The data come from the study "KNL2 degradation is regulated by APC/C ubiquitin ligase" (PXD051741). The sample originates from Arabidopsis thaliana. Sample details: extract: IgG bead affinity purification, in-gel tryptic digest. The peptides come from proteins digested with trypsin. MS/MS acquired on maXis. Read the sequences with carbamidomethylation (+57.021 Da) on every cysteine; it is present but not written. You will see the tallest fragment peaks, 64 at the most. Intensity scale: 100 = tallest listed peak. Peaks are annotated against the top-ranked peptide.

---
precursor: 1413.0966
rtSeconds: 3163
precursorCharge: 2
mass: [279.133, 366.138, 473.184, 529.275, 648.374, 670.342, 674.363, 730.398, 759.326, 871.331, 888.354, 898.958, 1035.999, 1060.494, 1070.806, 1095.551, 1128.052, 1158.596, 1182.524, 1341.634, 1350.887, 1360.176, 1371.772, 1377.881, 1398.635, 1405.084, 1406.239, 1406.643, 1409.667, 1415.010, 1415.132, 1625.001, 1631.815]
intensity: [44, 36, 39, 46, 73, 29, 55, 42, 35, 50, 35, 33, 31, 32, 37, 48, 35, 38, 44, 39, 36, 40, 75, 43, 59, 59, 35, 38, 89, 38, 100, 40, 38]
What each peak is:
y6	674.363
y9	1060.494
b4	473.184
b7	759.326
b8	888.354
y5-NH3	529.275
b8-NH3	871.331
Suggested sequence: DLDETNAEELDEEDFQEEQNSVAR
Chance of being right: 60%